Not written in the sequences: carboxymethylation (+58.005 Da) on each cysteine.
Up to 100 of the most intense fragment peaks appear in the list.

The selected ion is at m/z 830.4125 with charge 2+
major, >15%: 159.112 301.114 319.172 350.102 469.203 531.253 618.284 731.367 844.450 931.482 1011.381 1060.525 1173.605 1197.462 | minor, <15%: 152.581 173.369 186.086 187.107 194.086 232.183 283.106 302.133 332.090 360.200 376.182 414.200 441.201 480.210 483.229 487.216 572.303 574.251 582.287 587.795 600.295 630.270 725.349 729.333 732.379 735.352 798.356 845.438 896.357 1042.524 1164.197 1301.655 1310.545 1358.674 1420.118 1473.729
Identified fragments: 618.284 [y(6)]; 1060.525 [y(10)]; 1173.605 [y(11)]; 931.482 [y(9)]; 731.367 [y(7)]; 531.253 [y(5)]; 319.172 [y(3)]; 301.114 [internal N(deam)GQ]; 844.450 [y(8)]; 159.112 [a(2)]; 469.203 [b(5)-H2O]; 487.216 [b(5)]; 1042.524 [b(10)]; 600.295 [b(6)]; 582.287 [b(6)-H2O]; 187.107 [b(2)]; 302.133 [b(3)]; 1473.729 [y(14)]; 186.086 [internal GQ]; 729.333 [b(7)]; 798.356 [b(8)-H2O]; 1301.655 [y(12)]; 1358.674 [y(13)]; 414.200 [internal N(deam)GQI]; 572.303 [a(6)]
Proposed peptide: SVN(deam)GQIESLISPDGSR
How sure: 99%
PTMs: deamidation on N3; Calculated mass: 1658.8111 Da; Error: -0.4 ppm; Cleavages seen: 11 of 15; Source protein: Collagen alpha-1(III) chain (COL3A1, P02461); Position in protein: 1240-1255; Species: Homo sapiens; Order not fixed by the main ion series: S1-V2, P12-D13, G14-R16

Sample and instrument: Derived from Homo sapiens. The study tests whether conditioned medium from human adipose-derived mesenchymal stromal cells promotes fibrosis resolution in vitro, and whether cytokine priming of the cells enhances this effect. The secreted proteome of resting and cytokine-primed stromal cell conditioned medium from four donors was profiled by label-free LC-MS/MS. Experimental condition: strain: adipose-derived mesenchymal stromal cells; material: conditioned medium; treatment: none (resting); extract: proteins retained on 3 kDa filter. Digestion protease: trypsin. Which instrument? Orbitrap Fusion.